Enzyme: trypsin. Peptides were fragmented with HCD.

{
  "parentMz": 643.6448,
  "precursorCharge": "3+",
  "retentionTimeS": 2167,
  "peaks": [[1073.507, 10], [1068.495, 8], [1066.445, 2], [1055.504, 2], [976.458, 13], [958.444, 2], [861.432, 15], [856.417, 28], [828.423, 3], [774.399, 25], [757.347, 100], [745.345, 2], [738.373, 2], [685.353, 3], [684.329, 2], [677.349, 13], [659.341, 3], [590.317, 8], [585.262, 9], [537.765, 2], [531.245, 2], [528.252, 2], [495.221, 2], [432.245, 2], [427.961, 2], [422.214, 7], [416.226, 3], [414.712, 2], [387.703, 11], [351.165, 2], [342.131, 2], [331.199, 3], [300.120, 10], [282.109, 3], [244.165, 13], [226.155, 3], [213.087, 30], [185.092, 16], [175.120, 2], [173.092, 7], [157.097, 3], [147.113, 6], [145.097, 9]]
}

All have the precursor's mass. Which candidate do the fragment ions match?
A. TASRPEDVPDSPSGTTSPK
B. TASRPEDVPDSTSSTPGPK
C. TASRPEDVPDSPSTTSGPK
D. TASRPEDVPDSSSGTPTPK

Select A (TASRPEDVPDSPSGTTSPK). Counting the matched b and y ions gives 16 for A, 12 for B, 14 for C and 12 for D.

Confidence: 0.99
Fragment ions:
m/z 145.097: a2
m/z 147.113: y1
m/z 157.097: y3-H2O++
m/z 173.092: b2
m/z 185.092: int(SP)
m/z 213.087: int(PD)
m/z 226.155: y2-H2O
m/z 244.165: y2
m/z 282.109: int(PDS-H2O)
m/z 300.120: int(PDS)
m/z 331.199: y3
m/z 342.131: int(PED)
m/z 387.703: y8++
m/z 416.226: b4
m/z 422.214: y9-H2O++
m/z 432.245: y4
m/z 528.252: y11-H2O++
m/z 531.245: int(PSGTTS)
m/z 590.317: y6
m/z 659.341: y7-H2O
m/z 677.349: y7
m/z 757.347: b7
m/z 774.399: y8
m/z 828.423: a8
m/z 856.417: b8
m/z 861.432: y9
m/z 958.444: y10-H2O
m/z 976.458: y10
m/z 1055.504: y11-H2O
m/z 1068.495: b10
m/z 1073.507: y11